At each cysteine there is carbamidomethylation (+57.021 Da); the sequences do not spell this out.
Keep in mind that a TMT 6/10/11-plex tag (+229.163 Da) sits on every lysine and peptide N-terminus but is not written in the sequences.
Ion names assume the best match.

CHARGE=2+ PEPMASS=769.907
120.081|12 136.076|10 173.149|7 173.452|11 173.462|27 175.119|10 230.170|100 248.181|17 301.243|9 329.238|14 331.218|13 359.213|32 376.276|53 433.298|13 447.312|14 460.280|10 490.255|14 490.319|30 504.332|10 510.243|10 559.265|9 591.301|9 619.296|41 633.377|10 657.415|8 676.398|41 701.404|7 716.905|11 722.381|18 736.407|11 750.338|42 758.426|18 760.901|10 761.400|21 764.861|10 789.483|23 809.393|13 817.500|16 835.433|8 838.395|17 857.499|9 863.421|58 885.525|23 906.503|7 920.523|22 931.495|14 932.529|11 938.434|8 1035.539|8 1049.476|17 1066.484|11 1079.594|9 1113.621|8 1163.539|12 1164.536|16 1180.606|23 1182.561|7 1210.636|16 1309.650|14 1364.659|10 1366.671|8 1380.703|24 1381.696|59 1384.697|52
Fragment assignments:
376.28: y1 +K
490.32: y2 +N
676.40: y3 +W
789.48: y4 +L
920.52: y5 +M
1180.61: y7 +ME
359.21: b1 +E
490.26: b2 +M
619.30: b3 +E
750.34: b4 +M
863.42: b5 +L
1163.54: b7 +WN
331.22: a1
591.30: a3
760.90: precursor-H2O++
761.40: precursor-NH3++
230.17: tag ion
1164.54: b7 isotope
Sequence: EMEMLWNK, 99%
Modified residues: only the fixed ones | Elemental formula: C63[13C]8H113N13[15N]2O18S2 | Calculated monoisotopic mass: 1537.8039 Da | Intensity explained: 47% | Cleavages seen: 7 of 7 | From protein: Coiled-coil domain-containing protein 196 (CCDC196, A0A1B0GTZ2) | Position in protein: 110-117 | Species: Homo sapiens
Likely co-fragmented peptide: VMFDALEQK (2+), giving b2 460.28, y2 504.33, y3 633.38, y5 817.50, y6 932.53, b7 1035.54, y7 1079.59, y8 1210.64

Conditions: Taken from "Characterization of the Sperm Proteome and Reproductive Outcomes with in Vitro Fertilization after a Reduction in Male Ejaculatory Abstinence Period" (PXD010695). Organism of origin: Homo sapiens. The sample: material: sperm from semen; clinical group: normal. Peptides were produced with trypsin as the protease. The mass spectrometer used was Orbitrap Fusion, with HCD as the fragmentation method.